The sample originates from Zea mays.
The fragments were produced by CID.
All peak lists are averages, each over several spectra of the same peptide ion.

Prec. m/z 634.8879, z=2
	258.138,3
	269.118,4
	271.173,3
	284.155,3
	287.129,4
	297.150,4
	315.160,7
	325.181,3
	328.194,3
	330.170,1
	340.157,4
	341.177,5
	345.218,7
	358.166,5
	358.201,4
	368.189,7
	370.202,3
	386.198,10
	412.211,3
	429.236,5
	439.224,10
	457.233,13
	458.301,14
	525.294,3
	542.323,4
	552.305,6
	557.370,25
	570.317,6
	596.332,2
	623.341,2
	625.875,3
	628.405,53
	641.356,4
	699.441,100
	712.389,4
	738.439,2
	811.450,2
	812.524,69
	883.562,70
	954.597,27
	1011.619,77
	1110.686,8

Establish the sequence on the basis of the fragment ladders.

The precursor m/z of 634.8879 at charge 2+ translates to a neutral mass of 1267.761 Da.

y ladder (C-terminus first), start = water + proton (19.018):
y(n) 345.218: +326.200 = a gap (residues unknown)
y(n) 458.301: +113.083 = L/I
y(n) 557.370: +99.069 = V
y(n) 628.405: +71.035 = A
y(n) 699.441: +71.036 = A
y(n) 812.524: +113.083 = L/I
y(n) 883.562: +71.038 = A
y(n) 954.597: +71.035 = A
y(n) 1011.619: +57.022 = G
y(n) 1110.686: +99.067 = V
Last y ion to MH+: 158.08 = tentatively A + S, or G + T, order unknown

b series from the N-terminal end, starting value H+ (1.007):
b(n) 258.138: +257.131 = tentatively A + W, or E + K, or R + T, order unknown
b(n) 315.160: +57.022 = G
b(n) 386.198: +71.038 = A
b(n) 457.233: +71.035 = A
b(n) 570.317: +113.084 = L/I
b(n) 641.356: +71.039 = A
b(n) 712.389: +71.033 = A
b(n) 811.450: +99.061 = V

These steps get as far as <158.08>VGAALAAVL<326.200>, leaving the gaps open. Read L as L or I.

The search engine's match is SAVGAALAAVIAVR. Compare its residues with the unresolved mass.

158.08 = SA (calculated 158.069)
326.200 = AVR (calculated 326.207)
Total: 1267.761 Da calculated, 1267.761 Da from the precursor.

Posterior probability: 0.99
Ion assignments: y7 = 699.441, y11 = 1011.619, y9 = 883.562, y8 = 812.524, y6 = 628.405, y10 = 954.597, y5 = 557.370, y4 = 458.301, b6 = 457.233, b5 = 386.198, b6-H2O = 439.224, y12 = 1110.686, y3 = 345.218, b5-H2O = 368.189, b4 = 315.160, b7 = 570.317, b7-H2O = 552.305, a6 = 429.236, a5 = 358.201, b9 = 712.389, a7 = 542.323, b4-H2O = 297.150, b8 = 641.356, y3-NH3 = 328.194, b3 = 258.138, p-H2O(2+) = 625.875, b8-H2O = 623.341, b10 = 811.450